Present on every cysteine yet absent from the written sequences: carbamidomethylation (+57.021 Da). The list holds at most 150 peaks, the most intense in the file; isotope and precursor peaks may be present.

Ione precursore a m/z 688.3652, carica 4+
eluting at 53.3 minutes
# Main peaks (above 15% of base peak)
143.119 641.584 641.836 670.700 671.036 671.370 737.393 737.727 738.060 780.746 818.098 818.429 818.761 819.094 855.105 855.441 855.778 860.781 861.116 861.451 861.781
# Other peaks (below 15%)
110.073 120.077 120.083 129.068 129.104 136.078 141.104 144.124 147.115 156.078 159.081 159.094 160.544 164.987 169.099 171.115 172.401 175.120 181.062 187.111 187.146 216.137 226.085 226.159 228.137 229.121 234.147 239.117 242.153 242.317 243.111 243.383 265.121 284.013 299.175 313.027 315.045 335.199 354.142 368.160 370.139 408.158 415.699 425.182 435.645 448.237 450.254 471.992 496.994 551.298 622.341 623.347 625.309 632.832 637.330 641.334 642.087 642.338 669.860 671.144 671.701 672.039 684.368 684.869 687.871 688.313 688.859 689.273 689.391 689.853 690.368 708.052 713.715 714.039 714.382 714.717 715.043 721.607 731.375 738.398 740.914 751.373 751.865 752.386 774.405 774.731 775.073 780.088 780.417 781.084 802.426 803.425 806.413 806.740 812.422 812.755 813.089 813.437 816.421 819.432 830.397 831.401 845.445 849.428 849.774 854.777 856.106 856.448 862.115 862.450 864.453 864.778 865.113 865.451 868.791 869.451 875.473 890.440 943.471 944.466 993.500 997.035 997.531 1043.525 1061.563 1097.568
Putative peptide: GIQNQAEPREFLQQQYRLFQTR (90%)
From protein: Mitotic checkpoint serine/threonine-protein kinase BUB1 (BUB1, O43683)
Residues: 125-146
Protein's organism: Homo sapiens
Annotated peaks: y20^3 iso1 861.116; y20^3 iso2 861.451; y19^3 iso1 818.429; y20^3 860.781; y19^3 iso2 818.761; y19^3 818.098; y15^3 iso1 671.036; y15^3 670.700; a2 143.119; y15^3 iso2 671.370; y20^3 iso3 861.781; y17^3 iso1 737.727; y17^3 737.393; y17^3 iso2 738.060; y19^3 iso3 819.094; y18^3 iso2 780.746; y18^3 iso1 780.417; y15^3 iso3 671.701; y16^3 713.715; b2 171.115; y18^3 780.088; immonium F 120.083; y17^3 iso3 738.398; y18^3 iso3 781.084; immonium Y 136.078; int(QN) 243.111; y1 175.120; y10^2 iso1 684.869; y10^2 684.368; y15-NH3^2 997.035; y15-NH3^2 iso1 997.531; int(IQ) 242.153; y16-NH3^2 1061.563; y11^2 740.914; a2 iso1 144.124; y4 551.298; int(QYR) 448.237; b3 299.175

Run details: The sample derives from Homo sapiens. The peptides result from digestion with trypsin. Fragmentation was done with HCD.